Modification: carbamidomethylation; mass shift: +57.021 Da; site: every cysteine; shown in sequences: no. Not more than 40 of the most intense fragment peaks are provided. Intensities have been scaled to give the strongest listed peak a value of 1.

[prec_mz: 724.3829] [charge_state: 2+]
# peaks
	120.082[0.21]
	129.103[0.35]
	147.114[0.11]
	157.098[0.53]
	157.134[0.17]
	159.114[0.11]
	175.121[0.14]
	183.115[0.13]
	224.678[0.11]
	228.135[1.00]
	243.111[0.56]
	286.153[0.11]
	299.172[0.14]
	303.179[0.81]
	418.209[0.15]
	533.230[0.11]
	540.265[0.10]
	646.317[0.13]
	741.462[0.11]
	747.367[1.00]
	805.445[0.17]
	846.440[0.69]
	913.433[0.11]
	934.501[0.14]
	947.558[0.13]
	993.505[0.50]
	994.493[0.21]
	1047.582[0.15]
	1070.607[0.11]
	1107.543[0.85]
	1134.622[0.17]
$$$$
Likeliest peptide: GVAINFVTLDDQR, probability 0.99
Elemental formula: C63H102N18O21; Precursor mass error: +3.1 ppm; Explained intensity: 72%; Bonds covered: 11 of 12; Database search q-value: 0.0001; Precursor neutral mass: 1446.751 Da
Fragment ions: 747.367 is y6 | 228.135 is b3 | 1107.543 is y9 | 303.179 is y2 | 846.440 is y7 | 157.098 is b2 | 993.505 is y8 | 129.103 is a2 | 120.082 is immonium F | 418.209 is y3 | 175.121 is y1 | 299.172 is AIN internal | 646.317 is y5 | 286.153 is y2-NH3 | 533.230 is y4

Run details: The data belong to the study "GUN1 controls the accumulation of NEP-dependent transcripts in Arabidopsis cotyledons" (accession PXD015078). The sample was sourced from Arabidopsis thaliana. Sample details: strain: Col-0; genotype: wild type; material: seedlings (cotyledons); treatment: lincomycin; time: 6 days after sowing; extract: soluble protein fraction. Digestion was done with trypsin. What were the spectra measured on? Q Exactive.